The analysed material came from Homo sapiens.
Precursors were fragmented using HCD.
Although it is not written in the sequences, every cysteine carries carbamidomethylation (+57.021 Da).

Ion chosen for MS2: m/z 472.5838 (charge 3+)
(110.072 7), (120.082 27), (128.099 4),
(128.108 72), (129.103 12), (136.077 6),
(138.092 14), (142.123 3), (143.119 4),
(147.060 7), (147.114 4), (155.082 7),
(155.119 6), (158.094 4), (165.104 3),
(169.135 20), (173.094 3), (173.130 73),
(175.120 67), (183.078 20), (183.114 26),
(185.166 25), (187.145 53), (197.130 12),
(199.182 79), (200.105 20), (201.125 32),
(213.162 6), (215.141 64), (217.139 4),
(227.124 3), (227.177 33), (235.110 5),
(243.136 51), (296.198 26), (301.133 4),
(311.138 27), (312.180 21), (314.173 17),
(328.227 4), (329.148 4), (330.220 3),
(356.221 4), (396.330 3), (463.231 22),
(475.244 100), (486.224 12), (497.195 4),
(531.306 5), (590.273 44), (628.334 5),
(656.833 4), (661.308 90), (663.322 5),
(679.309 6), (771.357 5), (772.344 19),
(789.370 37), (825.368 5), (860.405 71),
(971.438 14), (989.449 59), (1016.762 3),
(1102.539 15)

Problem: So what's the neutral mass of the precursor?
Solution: Neutral mass = 3 × (m/z − 1.00728) = 1414.730 Da.

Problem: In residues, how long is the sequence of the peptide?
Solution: Residue count: 12.

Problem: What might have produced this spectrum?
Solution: VTLLEAQADYHR
ID confidence: 0.99
Next best: none

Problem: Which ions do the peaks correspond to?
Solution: 475.244 y3 | 661.308 y5 | 199.182 LL-CO internal | 173.130 a2 | 860.405 y7 | 175.120 y1 | 215.141 TL internal | 989.449 y8 | 187.145 TL-CO internal | 243.136 LE internal | 590.273 y4 | 789.370 y6 | 227.177 LL internal | 201.125 b2 | 311.138 EAQ-H2O internal | 296.198 b3-H2O | 183.114 b2-H2O | 312.180 y2 | 200.105 AQ internal | 772.344 y6-NH3 | 314.173 LEA internal | 1102.539 y9 | 971.438 y8-H2O | 197.130 TL-H2O internal | 486.224 y8-H2O(2+) | 110.072 imm(H) | 136.077 imm(Y) | 771.357 y6-H2O | 301.133 YH internal | 329.148 EAQ internal | 356.221 LLE internal | 328.227 TLL internal | 158.094 y1-NH3